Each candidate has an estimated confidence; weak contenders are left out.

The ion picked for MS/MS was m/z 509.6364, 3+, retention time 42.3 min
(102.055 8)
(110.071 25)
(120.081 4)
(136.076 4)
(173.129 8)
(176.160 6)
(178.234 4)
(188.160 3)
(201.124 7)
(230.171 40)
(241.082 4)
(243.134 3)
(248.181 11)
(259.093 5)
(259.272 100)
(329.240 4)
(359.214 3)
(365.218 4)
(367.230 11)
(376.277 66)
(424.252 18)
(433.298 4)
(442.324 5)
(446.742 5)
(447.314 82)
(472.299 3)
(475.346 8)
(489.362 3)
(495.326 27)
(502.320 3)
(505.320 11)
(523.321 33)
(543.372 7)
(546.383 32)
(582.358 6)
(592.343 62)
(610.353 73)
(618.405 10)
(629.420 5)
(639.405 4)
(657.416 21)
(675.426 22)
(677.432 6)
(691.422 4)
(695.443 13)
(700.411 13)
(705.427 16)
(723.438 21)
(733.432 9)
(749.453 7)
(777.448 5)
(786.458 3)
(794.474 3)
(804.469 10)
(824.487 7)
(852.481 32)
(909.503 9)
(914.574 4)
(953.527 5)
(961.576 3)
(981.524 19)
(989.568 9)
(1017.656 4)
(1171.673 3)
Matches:
- (+229.16)-HGVSLEEVAK(+229.16), very high
Mods: a TMT 6/10/11-plex tag on the N-terminus and a TMT 6/10/11-plex tag on K10
Matched intensity: 70%
Bonds covered: 9 of 9
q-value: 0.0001
Observed mass: 1525.887 Da
Order not fixed by the main ion series: none
Peak assignments: 102.06 [E immonium], 110.07 [H immonium], 173.13 [internal SL-CO], 201.12 [internal SL], 230.17 [tag ion], 241.08 [internal EE-H2O], 243.13 [internal LE], 259.09 [internal EE], 367.23 [b1], 376.28 [y1], 424.25 [b2], 447.31 [y2], 495.33 [a3], 523.32 [b3], 546.38 [y3], 582.36 [a4], 592.34 [b4-H2O], 610.35 [b4], 657.42 [y4-H2O], 675.43 [y4], 695.44 [a5], 705.43 [b5-H2O], 723.44 [b5], 786.46 [y5-H2O], 804.47 [y5], 824.49 [a6], 852.48 [b6], 953.53 [a7], 981.52 [b7]
Likely also present: (+229.16)-VLTNHDLEK(+229.16), 3+, precursor 509.64. Ions: 442.32 [b2], 505.32 [y2], 543.37 [b3], 618.41 [y3], 733.43 [y4], 794.47 [b5], 909.50 [b6]

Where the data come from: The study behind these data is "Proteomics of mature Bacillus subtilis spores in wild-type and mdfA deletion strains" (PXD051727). The sample analysed here came from Bacillus subtilis PY79. Sample details: strain: PY79; material: mature spores; extract: high pH reversed-phase peptide fraction; fraction: 3. The proteins had been digested by trypsin. Instrument of acquisition: Orbitrap Fusion.